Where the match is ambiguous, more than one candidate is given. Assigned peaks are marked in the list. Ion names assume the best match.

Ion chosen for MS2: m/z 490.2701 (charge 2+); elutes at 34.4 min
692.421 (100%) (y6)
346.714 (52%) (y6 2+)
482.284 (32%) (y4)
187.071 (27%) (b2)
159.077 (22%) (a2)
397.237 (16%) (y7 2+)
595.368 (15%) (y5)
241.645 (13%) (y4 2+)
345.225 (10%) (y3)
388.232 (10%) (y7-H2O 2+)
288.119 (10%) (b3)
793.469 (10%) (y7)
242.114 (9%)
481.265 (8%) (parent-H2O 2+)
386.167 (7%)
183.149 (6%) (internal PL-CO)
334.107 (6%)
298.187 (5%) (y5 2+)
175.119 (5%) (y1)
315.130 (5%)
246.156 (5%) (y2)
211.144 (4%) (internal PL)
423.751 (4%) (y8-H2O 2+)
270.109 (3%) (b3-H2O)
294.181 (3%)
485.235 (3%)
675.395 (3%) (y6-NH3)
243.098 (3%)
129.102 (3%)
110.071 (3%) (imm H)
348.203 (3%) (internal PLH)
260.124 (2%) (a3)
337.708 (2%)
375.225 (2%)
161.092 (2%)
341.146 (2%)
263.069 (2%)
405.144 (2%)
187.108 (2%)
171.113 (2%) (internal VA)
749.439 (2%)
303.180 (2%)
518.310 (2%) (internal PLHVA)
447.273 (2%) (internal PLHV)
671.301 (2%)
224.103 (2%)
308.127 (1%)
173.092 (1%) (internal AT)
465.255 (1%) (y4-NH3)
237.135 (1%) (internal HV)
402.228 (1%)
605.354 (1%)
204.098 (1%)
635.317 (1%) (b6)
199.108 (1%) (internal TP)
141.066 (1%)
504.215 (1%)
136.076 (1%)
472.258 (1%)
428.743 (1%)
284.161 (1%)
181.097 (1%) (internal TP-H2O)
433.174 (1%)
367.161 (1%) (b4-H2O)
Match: DATPLHVAR
Chance of being right: 0.99
Other possibilities: n/a
Molecular formula: C42H70N14O13
Calculated mass: 978.5247 Da
Precursor mass error: +1.0 ppm
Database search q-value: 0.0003
Protein match: Coiled-coil domain-containing protein R3HCC1L (R3HCC1L, Q7Z5L2)
Protein's organism: Homo sapiens
Measured neutral mass: 978.526 Da
Order not fixed by the main ion series: D1-A2
Looks chimeric with: DAQAVADM[Oxidation]AA/2 at m/z 489.71, with 161.092 [y2], 308.127 [y3], 315.130 [b3], 386.167 [b4], 485.235 [b5], 671.301 [b7]

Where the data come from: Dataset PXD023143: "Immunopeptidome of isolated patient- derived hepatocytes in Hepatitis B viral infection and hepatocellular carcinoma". Species: Homo sapiens. The sample: extract: HLA-I bound peptides (immunoprecipitation). The spectra come from peptides that were not subjected to protease digestion. Recorded with HCD fragmentation (instrument: Orbitrap Fusion Lumos).